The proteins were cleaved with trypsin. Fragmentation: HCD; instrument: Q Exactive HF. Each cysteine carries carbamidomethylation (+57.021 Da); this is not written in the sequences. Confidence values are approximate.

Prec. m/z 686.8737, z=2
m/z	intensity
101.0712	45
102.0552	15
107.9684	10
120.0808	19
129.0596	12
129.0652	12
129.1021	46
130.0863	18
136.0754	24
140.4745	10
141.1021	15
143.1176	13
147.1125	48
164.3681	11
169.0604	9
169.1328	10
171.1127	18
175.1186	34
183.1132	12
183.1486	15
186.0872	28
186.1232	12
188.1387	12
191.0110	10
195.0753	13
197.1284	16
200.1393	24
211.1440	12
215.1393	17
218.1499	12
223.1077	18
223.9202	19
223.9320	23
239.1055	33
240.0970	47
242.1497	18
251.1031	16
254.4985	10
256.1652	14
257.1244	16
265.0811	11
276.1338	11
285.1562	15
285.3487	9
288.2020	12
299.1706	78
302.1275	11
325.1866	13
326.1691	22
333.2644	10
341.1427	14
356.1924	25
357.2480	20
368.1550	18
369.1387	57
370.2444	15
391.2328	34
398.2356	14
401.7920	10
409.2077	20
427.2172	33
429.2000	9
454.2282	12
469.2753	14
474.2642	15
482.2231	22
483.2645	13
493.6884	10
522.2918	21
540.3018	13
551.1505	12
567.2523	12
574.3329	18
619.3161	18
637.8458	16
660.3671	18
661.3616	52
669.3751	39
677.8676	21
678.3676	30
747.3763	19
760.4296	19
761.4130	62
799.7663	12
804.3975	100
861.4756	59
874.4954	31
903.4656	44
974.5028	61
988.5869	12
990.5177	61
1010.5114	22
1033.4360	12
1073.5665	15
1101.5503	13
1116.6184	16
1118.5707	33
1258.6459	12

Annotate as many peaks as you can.
y1 147.1125; y2 218.1499; y5 474.2642; y7 660.3671; y8 761.4130; y9 874.4954; y11 1116.6184; b2 257.1244; y1-H2O 129.1021; y1-NH3 130.0863; y2-H2O 200.1393; b2-NH3 240.0970; b3-H2O 368.1550; b3-NH3 369.1387; b4-NH3 482.2231; a1 101.0712; parent-H2O²⁺ 677.8676; parent-NH3²⁺ 678.3676; internal VAN 285.1562; internal VANA 356.1924; imm E 102.0552

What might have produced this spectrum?
* QQELITSVANAAK [0.99]

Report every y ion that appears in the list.
y1, y2, y5, y7, y8, y9 and y11.